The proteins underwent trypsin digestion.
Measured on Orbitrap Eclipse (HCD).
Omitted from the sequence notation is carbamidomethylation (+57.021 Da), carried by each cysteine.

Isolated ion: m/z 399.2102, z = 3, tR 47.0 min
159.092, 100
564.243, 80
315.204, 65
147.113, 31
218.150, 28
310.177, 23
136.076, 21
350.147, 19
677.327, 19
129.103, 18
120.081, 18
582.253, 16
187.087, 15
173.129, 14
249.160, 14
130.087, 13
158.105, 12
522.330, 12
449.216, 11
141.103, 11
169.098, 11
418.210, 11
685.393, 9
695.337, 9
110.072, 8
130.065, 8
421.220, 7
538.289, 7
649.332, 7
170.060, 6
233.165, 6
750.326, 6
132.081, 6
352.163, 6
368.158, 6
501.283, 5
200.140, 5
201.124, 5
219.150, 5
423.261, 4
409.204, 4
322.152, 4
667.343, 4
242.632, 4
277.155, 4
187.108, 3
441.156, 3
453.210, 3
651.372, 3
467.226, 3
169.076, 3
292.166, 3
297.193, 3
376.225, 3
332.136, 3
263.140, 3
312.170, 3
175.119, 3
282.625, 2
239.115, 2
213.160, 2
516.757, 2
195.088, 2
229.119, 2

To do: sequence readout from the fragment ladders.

Neutral precursor mass: 1194.609 Da, from m/z 399.2102 at charge 3+.

y ions: C-terminus first, starting mass water plus a proton (19.018):
y1 147.113: +128.095 = K
y2 218.150: +71.037 = A
y3 315.204: +97.054 = P
y4 501.283: +186.079 = W
Gap from the last y ion to MH+: 694.33 = an open gap

b ions read from the N-terminal end; the starting point is a proton (1.007):
b? 368.158: +367.151 = an open gap
b? 467.226: +99.068 = V
b? 582.253: +115.027 = D
b? 695.337: +113.084 = L/I

That gives <367.151>VDLWPAK; these steps do not settle the rest. Read L as L or I.

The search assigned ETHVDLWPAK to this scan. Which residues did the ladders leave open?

367.151: ETH, 367.149 by calculation
Its calculated mass is 1194.603 Da, and the precursor gives 1194.609.

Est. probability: 0.99
Fragment annotation: {"immonium H": 110.072, "y1-H2O": 129.103, "y1-NH3": 130.087, "int. PA-CO": 141.103, "y1": 147.113, "y3(2+)": 158.105, "immonium W": 159.092, "int. PA": 169.098, "y2-H2O": 200.140, "y2-NH3": 201.124, "y2": 218.150, "int. DL": 229.119, "int. TH": 239.115, "y4-NH3(2+)": 242.632, "b5-H2O(2+)": 282.625, "y3-H2O": 297.193, "y3": 315.204, "b3-H2O": 350.147, "int. HVD": 352.163, "b3": 368.158, "b4-H2O": 449.216, "int. THVD": 453.210, "b4": 467.226, "y4": 501.283, "b5-H2O": 564.243, "b5": 582.253, "a6": 667.343, "b6-H2O": 677.327, "b6": 695.337}